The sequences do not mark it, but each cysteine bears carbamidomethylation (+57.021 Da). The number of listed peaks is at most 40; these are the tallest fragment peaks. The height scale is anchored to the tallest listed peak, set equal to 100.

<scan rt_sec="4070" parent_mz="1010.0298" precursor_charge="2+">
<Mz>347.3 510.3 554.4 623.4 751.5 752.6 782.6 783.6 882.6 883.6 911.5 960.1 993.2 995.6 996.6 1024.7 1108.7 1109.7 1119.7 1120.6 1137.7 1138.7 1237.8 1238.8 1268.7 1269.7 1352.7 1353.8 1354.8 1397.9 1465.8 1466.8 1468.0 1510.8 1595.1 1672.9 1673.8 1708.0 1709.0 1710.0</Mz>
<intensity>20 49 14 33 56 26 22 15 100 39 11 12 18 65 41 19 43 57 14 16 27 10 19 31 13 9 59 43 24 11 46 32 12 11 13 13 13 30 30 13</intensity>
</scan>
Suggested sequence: TPINQLDELIMQLYATR (prob. 0.50); TPINQLDELLMQLYATR (prob. 0.50)
Leucine and isoleucine cannot be told apart here.
Ion assignments for the leading candidate:
- y3, 347.3
- y4, 510.3
- b5, 554.4
- y5, 623.4
- y6, 751.5
- y6 13C, 752.6
- b7, 782.6
- y7, 882.6
- y7 13C, 883.6
- b8, 911.5
- y8, 995.6
- y8 13C, 996.6
- b9, 1024.7
- y9, 1108.7
- b10-H2O, 1119.7
- b10-NH3, 1120.6
- b10, 1137.7
- b10 13C, 1138.7
- y10, 1237.8
- b11, 1268.7
- b11 13C, 1269.7
- y11, 1352.7
- y11 13C, 1353.8
- y12, 1465.8
- y12 13C, 1466.8
- b14, 1672.9
- b14 13C, 1673.8
- y14, 1708.0
- y14 13C, 1709.0

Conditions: The biological material was derived from Acanthamoeba castellanii. Digested with trypsin. How were the spectra acquired? On LTQ Orbitrap, using CID. Fragments were measured at unit resolution, so match them within 0.5 m/z.